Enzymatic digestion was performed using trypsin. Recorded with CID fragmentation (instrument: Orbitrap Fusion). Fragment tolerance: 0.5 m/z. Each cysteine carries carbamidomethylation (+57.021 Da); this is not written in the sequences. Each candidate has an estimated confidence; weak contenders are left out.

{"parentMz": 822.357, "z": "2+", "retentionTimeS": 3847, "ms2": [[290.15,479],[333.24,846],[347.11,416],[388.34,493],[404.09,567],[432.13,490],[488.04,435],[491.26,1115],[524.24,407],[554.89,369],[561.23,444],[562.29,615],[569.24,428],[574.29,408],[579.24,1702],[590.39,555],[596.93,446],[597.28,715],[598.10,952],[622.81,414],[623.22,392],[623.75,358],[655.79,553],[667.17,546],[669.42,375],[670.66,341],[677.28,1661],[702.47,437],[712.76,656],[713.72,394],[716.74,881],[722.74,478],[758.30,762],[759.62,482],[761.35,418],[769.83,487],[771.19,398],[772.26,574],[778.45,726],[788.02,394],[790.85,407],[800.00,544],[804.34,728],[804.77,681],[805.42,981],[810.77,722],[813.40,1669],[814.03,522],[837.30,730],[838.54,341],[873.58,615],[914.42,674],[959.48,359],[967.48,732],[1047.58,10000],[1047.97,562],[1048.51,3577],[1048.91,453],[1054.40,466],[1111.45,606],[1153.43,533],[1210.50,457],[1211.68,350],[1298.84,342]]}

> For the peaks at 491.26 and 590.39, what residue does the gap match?
The step is 99.13; valine (V) has residue mass 99.07 and matches it.

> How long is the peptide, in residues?
A total of 15 residues.

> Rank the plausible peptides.
GCESYPLCSVSAASR
Estimated confidence: 0.99

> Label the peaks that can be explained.
  333.24 y(3)
  491.26 y(5)
  590.39 y(6)
  677.28 y(7)
  837.30 y(8)
  1047.58 y(10)
  1210.50 y(11)
  347.11 b(3)
  597.28 b(5)
  967.48 b(8)
  1054.40 b(9)
  1153.43 b(10)
  579.24 b(5)-H2O
  569.24 a(5)
  813.40 precursor-H2O²⁺
  1211.68 y(11) 13C

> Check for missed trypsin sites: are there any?
Count: 0.

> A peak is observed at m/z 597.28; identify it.
The peak at m/z 597.28 is the ion b(5), which here means the first 5 residues (GCESY), charge 1+.

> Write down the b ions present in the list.
b3, b5, b8, b9 and b10.

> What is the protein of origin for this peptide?
Methyltransferase type 11 domain-containing protein (AB1Y20_014685, A0AB34IC61), residues 117 to 131.